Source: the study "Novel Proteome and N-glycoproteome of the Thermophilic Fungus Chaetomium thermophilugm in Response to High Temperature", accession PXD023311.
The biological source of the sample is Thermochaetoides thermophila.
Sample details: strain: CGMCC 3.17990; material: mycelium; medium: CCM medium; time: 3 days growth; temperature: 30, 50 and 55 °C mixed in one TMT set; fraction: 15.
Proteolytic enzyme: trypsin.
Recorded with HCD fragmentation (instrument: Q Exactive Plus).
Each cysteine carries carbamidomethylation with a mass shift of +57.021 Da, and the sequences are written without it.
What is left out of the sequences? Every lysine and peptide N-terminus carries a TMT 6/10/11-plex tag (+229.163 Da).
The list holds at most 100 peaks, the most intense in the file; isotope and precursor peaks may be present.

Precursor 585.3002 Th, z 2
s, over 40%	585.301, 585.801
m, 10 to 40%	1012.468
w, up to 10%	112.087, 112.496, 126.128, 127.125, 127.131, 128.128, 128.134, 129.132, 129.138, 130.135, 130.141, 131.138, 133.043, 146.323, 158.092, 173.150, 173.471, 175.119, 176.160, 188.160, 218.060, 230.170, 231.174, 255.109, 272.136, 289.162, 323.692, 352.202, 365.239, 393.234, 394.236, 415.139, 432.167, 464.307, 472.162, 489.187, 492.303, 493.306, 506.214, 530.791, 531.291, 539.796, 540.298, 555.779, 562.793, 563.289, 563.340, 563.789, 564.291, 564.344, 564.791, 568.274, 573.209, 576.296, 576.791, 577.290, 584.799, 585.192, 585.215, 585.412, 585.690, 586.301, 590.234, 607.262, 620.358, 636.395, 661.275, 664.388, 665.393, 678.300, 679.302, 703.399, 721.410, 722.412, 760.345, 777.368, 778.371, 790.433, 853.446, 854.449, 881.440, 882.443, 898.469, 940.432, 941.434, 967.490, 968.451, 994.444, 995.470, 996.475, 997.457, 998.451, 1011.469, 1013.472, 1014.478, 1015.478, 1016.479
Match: YVATGCNR (99%)
Precursor error: -0.3 ppm; Matched intensity: 79%; Bonds covered: 7 of 7; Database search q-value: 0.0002; From protein: Putative transcriptional repressor protein (CTHT_0070220, G0SHJ3); Position in protein: 327-334; Observed mass: 1168.586 Da
Peaks accounted for:
immonium R-NH3	112.09
reporter	126.13
reporter	127.13
reporter	127.13
reporter	128.13
reporter	128.13
reporter	129.13
reporter	129.14
reporter	130.14
reporter	130.14
reporter	131.14
immonium C(cam)	133.04
y1-NH3	158.09
y1	175.12
int GC	218.06
intact tag	230.17
intact tag isotope	231.17
y2-NH3	272.14
y2	289.16
a1	365.24
b1	393.23
b1 isotope	394.24
y3-NH3	432.17
a2	464.31
y4-NH3	489.19
b2	492.30
b2 isotope	493.31
y4	506.21
b3	563.34
b3 isotope	564.34
precursor-H2O++	576.30
precursor-NH3++	576.79
precursor-NH3++ isotope	577.29
precursor++	585.30
precursor++ isotope	585.80
precursor++ 2nd isotope	586.30
y5-NH3	590.23
y5	607.26
a4	636.40
y6-NH3	661.28
b4	664.39
b4 isotope	665.39
y6	678.30
y6 isotope	679.30
b5-H2O	703.40
b5	721.41
b5 isotope	722.41
y7-NH3	760.35
y7	777.37
y7 isotope	778.37
a6	853.45
a6 isotope	854.45
b6	881.44
b6 isotope	882.44